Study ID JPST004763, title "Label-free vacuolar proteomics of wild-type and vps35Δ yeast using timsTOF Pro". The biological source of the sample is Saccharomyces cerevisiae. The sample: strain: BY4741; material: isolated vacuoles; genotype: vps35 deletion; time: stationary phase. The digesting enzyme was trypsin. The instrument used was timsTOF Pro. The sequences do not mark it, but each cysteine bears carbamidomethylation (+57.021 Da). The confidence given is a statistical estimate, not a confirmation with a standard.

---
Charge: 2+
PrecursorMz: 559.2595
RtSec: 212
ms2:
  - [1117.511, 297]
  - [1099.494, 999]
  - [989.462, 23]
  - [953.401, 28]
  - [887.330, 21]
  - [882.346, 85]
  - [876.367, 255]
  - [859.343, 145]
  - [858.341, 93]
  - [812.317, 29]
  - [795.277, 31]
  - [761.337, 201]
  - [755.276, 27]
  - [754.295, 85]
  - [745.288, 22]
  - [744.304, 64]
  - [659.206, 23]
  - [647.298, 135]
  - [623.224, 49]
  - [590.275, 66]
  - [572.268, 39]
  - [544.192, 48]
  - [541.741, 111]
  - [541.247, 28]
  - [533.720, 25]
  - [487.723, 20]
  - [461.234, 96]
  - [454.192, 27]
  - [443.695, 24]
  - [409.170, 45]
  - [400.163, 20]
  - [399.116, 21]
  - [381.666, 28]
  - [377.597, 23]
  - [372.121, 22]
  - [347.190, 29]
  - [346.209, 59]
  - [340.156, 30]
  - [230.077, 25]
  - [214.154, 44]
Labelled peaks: 346.209 is y4 | 461.234 is y5 | 590.275 is y6 | 647.298 is y7 | 761.337 is y8 | 876.367 is y9 | 989.462 is y10 | 572.268 is y6-H2O | 744.304 is y8-NH3 | 859.343 is y9-NH3 | 340.156 is b3-NH3 | 454.192 is b4-NH3 | 754.295 is b7-H2O | 755.276 is b7-NH3 | 812.317 is b8-NH3 | 882.346 is b9-H2O | 953.401 is b10-H2O | 214.154 is a2 | 1117.511 is prec | 230.077 is int. DN
Sequences that fit:
* QLDNGEDGAAK (confidence 99%)
Calculated monoisotopic mass: 1116.5047 Da | Bond coverage: 7 of 10 | Organism: Saccharomyces cerevisiae | Order not shown by the fragments: G8-K11